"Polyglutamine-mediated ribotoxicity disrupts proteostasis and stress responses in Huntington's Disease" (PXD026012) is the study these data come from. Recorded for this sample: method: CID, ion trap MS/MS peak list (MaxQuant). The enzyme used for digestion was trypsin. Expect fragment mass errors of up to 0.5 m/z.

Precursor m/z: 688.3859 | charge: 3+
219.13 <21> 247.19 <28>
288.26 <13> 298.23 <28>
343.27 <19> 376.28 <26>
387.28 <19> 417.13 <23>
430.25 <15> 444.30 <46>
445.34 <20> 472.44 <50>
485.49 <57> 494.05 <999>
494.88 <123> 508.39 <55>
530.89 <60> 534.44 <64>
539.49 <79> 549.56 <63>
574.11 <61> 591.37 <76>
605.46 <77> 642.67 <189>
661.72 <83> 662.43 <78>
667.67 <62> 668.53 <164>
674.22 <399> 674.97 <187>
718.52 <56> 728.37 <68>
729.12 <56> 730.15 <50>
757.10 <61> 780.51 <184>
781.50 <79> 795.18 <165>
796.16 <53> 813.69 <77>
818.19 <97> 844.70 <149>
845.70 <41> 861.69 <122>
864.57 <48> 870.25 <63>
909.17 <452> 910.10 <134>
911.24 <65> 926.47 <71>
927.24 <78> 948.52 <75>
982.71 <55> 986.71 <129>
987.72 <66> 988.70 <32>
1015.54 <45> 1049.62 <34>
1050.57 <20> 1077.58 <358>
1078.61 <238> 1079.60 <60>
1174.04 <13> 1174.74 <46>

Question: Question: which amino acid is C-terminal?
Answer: It is arginine (R).

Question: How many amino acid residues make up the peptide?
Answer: Residues: 18.

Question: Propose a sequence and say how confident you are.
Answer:
#1 KAGNFYVPAEPK[Carbamyl]LAFVIR	0.90

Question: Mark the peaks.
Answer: 288.26 y2; 387.28 y3; 494.05 y8++; 534.44 y4; 539.49 b10++; 605.46 y5; 642.67 y11++; 718.52 y6; 780.51 b7; 781.50 b7 isotope; 948.52 b9; 986.71 y8; 987.72 y8 isotope; 1077.58 b10; 1078.61 b10 isotope; 1174.74 b11

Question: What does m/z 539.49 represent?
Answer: The peak at m/z 539.49 comes from b10++, that is, the first 10 residues (KAGNFYVPAE), charge 2+.

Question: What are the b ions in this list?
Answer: b7, b9, b10 and b11.